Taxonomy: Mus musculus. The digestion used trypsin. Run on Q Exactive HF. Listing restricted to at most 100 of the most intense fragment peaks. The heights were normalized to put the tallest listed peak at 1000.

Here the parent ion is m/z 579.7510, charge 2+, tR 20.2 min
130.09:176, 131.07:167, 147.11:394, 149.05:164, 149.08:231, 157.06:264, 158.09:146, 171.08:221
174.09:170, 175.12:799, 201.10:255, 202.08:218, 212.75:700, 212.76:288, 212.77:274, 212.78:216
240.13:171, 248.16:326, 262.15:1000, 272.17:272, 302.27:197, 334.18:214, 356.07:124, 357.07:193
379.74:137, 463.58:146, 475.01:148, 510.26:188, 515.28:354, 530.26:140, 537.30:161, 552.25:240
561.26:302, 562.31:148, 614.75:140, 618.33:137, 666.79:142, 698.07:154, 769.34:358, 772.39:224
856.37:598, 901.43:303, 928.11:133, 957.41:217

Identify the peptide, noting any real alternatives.
NSTSGSDFDTK
Confidence: 99%

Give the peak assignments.
y1-NH3 130.09
y1 147.11
a2 174.09
b2 202.08
y2 248.16
y4 510.26
y7 769.34
y8 856.37
y9 957.41

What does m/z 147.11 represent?
m/z 147.11 = y1; the last residue (K), charge 1+.

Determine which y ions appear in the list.
y1, y2, y4, y7, y8 and y9.

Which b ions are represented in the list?
b2.

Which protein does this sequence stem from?
Transcriptional regulator ATRX (Atrx, Q61687), residues 765 to 775.